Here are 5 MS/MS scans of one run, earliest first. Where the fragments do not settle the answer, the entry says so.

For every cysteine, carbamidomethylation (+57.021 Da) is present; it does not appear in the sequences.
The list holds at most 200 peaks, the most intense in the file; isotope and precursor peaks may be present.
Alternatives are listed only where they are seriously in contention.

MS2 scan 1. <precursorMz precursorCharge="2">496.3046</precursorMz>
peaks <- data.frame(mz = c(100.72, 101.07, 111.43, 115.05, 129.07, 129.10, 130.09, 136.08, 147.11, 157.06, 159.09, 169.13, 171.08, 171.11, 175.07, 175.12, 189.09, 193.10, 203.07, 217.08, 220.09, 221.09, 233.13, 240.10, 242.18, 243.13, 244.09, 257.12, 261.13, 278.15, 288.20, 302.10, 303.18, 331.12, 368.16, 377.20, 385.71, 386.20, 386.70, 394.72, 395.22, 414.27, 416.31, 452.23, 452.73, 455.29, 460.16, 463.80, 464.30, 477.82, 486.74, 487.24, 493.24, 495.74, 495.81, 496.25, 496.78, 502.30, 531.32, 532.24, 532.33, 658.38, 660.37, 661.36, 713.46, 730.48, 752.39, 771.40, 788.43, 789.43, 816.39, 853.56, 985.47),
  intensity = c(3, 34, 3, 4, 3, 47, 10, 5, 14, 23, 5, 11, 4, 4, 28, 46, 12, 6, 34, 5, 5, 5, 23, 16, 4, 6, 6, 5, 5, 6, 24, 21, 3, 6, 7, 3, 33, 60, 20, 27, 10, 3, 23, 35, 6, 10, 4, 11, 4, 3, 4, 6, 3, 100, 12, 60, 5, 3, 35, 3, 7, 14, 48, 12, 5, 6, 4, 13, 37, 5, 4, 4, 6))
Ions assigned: none
Candidate peptides: unknown

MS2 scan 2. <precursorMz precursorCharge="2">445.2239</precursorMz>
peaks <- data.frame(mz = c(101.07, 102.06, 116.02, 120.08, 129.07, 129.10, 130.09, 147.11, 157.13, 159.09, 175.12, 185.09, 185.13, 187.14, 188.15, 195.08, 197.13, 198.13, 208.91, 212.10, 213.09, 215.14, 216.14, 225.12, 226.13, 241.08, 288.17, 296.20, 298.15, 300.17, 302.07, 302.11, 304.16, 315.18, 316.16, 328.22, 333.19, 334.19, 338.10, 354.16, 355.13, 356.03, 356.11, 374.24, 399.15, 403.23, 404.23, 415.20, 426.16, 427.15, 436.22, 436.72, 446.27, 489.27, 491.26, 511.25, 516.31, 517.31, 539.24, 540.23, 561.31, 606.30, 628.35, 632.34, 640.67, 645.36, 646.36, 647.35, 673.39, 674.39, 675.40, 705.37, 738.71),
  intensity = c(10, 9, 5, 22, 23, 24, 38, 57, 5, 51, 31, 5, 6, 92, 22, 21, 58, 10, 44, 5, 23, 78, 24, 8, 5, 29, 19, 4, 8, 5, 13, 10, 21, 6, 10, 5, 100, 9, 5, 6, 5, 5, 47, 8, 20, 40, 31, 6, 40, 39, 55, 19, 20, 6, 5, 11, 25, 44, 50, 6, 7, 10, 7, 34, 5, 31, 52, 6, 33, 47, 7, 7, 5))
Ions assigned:
m/z 333.19: y_2+
m/z 147.11: y_1+
m/z 436.22: prec-H2O++
m/z 159.09: imm W
m/z 539.24: b_5-H2O+
m/z 356.11: b_3-NH3+
m/z 517.31: y_4+
m/z 426.16: b_4-H2O+
m/z 427.15: b_4-NH3+
m/z 130.09: y_1-NH3+
m/z 632.34: y_5+
m/z 241.08: b_2-NH3+
m/z 129.10: y_1-H2O+
m/z 436.72: prec-H2O++ iso1
m/z 101.07: a_1+
m/z 316.16: y_2-NH3+
m/z 102.06: imm E
m/z 334.19: y_2+ iso1
m/z 185.13: internal AI
m/z 315.18: y_2-H2O+
m/z 540.23: b_5-NH3+
m/z 157.13: internal AI-CO
m/z 355.13: b_3-H2O+
Candidate peptides: {"QEDAIWK": "favoured"}
Likely co-fragmented peptide: TIIADGGIK (2+), giving b_2+ 215.14, b_3+ 328.22, y_4+ 374.24, y_5+ 489.27, y_7+ 673.39

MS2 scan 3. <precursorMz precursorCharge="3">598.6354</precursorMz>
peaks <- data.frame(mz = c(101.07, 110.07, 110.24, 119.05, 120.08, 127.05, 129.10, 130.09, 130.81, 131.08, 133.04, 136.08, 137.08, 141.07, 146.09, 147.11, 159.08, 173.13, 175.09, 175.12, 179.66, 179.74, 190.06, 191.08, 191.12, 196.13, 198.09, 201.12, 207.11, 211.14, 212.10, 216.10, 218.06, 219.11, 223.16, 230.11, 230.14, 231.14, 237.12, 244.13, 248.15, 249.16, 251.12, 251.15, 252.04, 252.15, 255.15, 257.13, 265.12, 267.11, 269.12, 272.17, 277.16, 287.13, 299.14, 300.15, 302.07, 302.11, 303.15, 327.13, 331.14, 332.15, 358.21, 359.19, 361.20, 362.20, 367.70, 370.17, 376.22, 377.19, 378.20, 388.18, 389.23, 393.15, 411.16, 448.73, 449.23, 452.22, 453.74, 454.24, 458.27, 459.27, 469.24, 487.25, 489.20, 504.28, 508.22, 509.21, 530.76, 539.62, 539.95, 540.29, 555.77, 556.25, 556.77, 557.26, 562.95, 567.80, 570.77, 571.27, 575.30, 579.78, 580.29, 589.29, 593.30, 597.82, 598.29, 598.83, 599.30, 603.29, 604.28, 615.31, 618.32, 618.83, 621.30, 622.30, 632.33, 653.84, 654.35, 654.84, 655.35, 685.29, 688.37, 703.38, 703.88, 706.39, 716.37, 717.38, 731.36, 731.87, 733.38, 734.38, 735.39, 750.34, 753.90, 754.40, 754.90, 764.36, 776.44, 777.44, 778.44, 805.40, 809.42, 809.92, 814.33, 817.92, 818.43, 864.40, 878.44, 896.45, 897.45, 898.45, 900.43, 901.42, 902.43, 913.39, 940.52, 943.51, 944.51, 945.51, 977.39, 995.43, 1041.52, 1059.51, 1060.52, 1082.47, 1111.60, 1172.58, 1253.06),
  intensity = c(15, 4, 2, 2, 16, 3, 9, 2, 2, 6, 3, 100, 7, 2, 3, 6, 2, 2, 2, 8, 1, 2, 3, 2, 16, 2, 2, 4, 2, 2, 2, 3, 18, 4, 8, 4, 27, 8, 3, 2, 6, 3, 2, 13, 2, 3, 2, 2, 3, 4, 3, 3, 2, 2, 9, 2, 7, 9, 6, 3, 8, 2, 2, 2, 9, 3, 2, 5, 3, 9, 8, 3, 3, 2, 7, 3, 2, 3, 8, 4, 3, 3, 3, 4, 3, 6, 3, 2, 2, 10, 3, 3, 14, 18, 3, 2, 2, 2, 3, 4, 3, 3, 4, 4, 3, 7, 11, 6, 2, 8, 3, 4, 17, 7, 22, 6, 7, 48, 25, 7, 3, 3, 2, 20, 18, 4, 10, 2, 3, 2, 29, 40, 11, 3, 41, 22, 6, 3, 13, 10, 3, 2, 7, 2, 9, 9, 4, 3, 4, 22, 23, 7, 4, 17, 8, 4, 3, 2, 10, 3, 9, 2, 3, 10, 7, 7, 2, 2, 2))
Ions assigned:
m/z 136.08: imm Y
m/z 734.38: b_7+
m/z 733.38: y_6+
m/z 897.45: b_8+
m/z 896.45: y_7+
m/z 621.30: b_6+
m/z 101.07: imm Q
m/z 735.39: b_7+ iso1
m/z 716.37: b_7-H2O+
m/z 1059.51: y_8+
m/z 129.10: y_1-H2O+
m/z 603.29: b_6-H2O+
m/z 411.16: b_4+
m/z 632.33: y_5+
m/z 898.45: b_8+ iso1
m/z 137.08: imm Y iso1
m/z 1060.52: y_8+ iso1
m/z 622.30: b_6+ iso1
m/z 504.28: y_4+
m/z 147.11: y_1+
m/z 267.11: b_2+
m/z 878.44: y_7-H2O+
m/z 706.39: a_7+
m/z 615.31: y_5-NH3+
m/z 487.25: y_4-NH3+
m/z 110.07: imm H
m/z 448.73: y_7++
m/z 593.30: a_6+
m/z 376.22: y_3+
m/z 764.36: b_13-H2O++
m/z 508.22: b_5+
m/z 530.76: b_9++
m/z 359.19: y_3-NH3+
m/z 244.13: y_4-NH3++
m/z 367.70: b_7++
m/z 358.21: y_3-H2O+
m/z 449.23: y_7++ iso1
m/z 130.09: y_1-NH3+
Candidate peptides: {"EHGSPLLYYTQQQTK isolated at M+1": "probable"}

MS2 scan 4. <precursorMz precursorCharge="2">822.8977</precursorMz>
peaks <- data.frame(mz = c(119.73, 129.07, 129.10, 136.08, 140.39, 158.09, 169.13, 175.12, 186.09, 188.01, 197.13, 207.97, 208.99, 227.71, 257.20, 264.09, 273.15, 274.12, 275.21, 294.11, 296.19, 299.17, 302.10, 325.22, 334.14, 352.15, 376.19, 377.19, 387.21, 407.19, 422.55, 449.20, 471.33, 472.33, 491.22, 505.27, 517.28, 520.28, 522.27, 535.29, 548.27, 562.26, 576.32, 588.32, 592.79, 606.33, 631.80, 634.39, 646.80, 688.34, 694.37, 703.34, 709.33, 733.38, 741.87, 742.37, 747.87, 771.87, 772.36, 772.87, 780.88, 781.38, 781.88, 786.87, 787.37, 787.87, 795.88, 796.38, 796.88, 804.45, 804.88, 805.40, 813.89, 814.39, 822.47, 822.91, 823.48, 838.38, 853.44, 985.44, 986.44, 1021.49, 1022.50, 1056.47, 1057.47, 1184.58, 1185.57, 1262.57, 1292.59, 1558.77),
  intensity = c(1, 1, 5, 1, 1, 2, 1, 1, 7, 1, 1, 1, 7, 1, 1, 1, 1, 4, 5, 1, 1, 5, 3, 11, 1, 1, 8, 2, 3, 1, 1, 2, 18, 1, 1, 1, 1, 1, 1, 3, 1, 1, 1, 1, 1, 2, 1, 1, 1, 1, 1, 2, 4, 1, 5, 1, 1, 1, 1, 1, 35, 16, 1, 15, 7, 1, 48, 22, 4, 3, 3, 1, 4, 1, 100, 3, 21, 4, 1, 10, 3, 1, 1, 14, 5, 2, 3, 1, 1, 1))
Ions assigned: none
Candidate peptides: unknown

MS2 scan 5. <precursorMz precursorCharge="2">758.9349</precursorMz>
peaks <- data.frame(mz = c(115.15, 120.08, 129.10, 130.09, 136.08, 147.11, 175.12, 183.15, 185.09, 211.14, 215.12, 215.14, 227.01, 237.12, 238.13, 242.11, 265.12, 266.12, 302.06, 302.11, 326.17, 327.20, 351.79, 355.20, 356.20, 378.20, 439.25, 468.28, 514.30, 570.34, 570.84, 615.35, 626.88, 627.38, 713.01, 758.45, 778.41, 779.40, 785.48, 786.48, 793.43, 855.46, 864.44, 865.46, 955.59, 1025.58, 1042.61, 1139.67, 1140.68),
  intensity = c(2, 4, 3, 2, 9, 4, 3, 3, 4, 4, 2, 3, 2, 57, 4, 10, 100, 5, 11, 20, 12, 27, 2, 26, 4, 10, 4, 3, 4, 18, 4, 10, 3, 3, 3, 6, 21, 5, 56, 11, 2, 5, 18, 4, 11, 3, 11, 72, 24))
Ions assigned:
m/z 265.12: b_2+
m/z 1139.67: y_11+
m/z 237.12: a_2+
m/z 785.48: y_7+
m/z 355.20: internal LPSG
m/z 1140.68: y_11+ iso1
m/z 570.34: y_11++
m/z 326.17: internal PID
m/z 1042.61: y_10+
m/z 786.48: y_7+ iso1
m/z 955.59: y_9+
m/z 378.20: b_3+
m/z 242.11: internal PSG
m/z 136.08: imm Y
m/z 266.12: b_2+ iso1
m/z 147.11: y_1+
m/z 211.14: internal LP
m/z 238.13: a_2+ iso1
m/z 185.09: internal PS
m/z 356.20: internal LPSG iso1
m/z 439.25: internal IPID
m/z 183.15: internal LP-CO
m/z 129.10: y_1-H2O+
m/z 626.88: y_12++
m/z 215.14: internal IT
m/z 1025.58: y_10-NH3+
m/z 130.09: y_1-NH3+
Candidate peptides: {"TYLPSGIPIDITVK": "probable"}

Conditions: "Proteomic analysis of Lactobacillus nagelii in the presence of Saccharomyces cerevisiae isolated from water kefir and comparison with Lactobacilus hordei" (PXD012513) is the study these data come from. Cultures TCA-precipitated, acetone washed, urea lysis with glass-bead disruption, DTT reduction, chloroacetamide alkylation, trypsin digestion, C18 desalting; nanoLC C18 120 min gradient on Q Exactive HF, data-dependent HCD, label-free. Cleaved with trypsin. The peptide ions were fragmented by HCD; the mass spectrometer was Q Exactive HF.